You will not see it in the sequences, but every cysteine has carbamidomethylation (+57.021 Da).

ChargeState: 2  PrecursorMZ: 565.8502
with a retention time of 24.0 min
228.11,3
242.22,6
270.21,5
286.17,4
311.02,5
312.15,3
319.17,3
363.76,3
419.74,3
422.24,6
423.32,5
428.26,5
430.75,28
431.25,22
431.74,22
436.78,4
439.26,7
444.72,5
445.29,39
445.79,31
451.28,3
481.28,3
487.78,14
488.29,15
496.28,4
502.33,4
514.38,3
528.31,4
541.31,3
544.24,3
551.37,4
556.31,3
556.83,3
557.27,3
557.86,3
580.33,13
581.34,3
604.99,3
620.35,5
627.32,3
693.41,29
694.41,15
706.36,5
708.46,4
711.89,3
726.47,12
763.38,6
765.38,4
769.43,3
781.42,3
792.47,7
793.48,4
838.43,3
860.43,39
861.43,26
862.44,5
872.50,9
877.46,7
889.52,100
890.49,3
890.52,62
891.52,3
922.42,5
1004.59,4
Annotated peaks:
* 580.33 = y4+
* 693.41 = y5+ +I
* 792.47 = y6+ +V
* 889.52 = y7+ +P
* 445.29 = y7++
* 242.22 = b2+ +KI
* 551.37 = b5+ +PVI
* 872.50 = y7-NH3+
* 581.34 = y4+ iso1
* 694.41 = y5+ iso1
* 890.49 = y7+ iso1
Best candidate: KIPVIIERY
Estimated confidence: high
Calculated mass: 1129.6859 Da; Precursor error: -0.1 ppm; Share of listed intensity explained: 34%; Cleavages seen: 4 of 8; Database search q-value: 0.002; Measured neutral mass: 1129.686 Da; Cleavage: one end was not made by the enzyme; Order not fixed by the main ion series: K1-I2, I6-Y9

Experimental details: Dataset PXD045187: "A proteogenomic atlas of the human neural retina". In terms of species, the sample is from Homo sapiens. Conditions of this sample: material: neural retina; clinical group: healthy (no visual impairment). The peptides result from digestion with chymotrypsin. The peptides were measured on timsTOF Pro 2. Expect fragment mass errors of up to 0.5 m/z.